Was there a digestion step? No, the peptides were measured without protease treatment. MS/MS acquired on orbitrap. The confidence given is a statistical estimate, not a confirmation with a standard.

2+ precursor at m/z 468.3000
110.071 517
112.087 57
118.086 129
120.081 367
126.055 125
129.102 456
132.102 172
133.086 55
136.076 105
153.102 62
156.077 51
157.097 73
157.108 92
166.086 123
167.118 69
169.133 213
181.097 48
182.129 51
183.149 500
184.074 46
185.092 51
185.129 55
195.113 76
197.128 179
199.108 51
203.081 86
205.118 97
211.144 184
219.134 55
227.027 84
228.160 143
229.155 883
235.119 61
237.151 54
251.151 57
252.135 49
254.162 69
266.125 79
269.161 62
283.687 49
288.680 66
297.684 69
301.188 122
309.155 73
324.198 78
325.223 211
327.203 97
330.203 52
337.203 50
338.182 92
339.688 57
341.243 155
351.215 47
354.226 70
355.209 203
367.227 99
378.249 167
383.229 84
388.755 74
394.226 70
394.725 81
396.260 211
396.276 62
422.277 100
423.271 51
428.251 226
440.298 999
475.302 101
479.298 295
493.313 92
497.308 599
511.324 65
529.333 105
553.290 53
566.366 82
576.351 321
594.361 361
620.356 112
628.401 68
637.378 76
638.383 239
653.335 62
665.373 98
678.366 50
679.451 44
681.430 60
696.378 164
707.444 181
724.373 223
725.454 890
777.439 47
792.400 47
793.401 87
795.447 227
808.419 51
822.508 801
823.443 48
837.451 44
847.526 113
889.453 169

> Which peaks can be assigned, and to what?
{"132.102": "y(1) +L", "229.155": "y(2) +P", "330.203": "y(3) +T", "529.333": "y(5) +KA", "628.401": "y(6) +V", "725.454": "y(7) +P", "822.508": "y(8) +P", "211.144": "b(2) +IP", "707.444": "b(7)", "354.226": "b(7)^2+", "383.229": "y(4)-H2O", "511.324": "y(5)-H2O", "183.149": "a(2)", "679.451": "a(7)", "301.188": "internal KAT", "325.223": "internal PVK", "396.260": "internal PVKA", "422.277": "internal PPVK", "493.313": "internal PPVKA", "497.308": "internal PVKAT", "594.361": "internal PPVKAT"}

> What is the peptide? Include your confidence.
IPPVKATPL [95%]

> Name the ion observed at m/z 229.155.
The ion observed at m/z 229.155 is y(2). It represents the last 2 residues (PL), charge 1+.